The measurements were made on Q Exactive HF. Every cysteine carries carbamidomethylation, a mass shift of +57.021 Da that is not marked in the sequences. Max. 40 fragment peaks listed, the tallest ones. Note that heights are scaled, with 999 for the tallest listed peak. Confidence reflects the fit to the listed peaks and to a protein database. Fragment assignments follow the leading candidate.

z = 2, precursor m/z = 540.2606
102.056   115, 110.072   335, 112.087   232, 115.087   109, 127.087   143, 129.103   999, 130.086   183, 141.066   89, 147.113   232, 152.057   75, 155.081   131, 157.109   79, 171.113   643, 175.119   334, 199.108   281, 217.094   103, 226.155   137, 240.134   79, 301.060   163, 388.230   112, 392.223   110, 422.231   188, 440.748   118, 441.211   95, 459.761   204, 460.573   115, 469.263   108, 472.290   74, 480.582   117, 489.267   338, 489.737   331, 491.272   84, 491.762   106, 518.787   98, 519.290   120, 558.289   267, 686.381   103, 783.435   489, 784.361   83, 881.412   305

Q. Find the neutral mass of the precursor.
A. 1078.507 Da, from (m/z − 1.00728) × 2.

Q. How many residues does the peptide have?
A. 10 residues.

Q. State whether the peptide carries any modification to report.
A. Yes, it bears phosphorylation on S5.

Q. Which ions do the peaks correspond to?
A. y1 (147.113) | y5 (489.267) | y7 (784.361) | y8 (881.412) | y8^2+ (441.211) | y9^2+ (489.737) | b2 (199.108) | y1-18 (129.103) | y1-17 (130.086) | y6-98 (558.289) | y7-98 (686.381) | y8-98 (783.435) | y9-98^2+ (440.748) | a2 (171.113) | parent-98^2+ (491.272) | int(PK) (226.155)

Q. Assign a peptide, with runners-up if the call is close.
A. TPPKS[Phospho]PSSAK
Assignment confidence: high, 90%

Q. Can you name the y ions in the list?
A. y1, y5, y7, y8 and y9.

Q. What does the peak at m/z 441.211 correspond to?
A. That peak, m/z 441.211, is y8^2+: the last 8 residues (PKSPSSAK), charge 2+.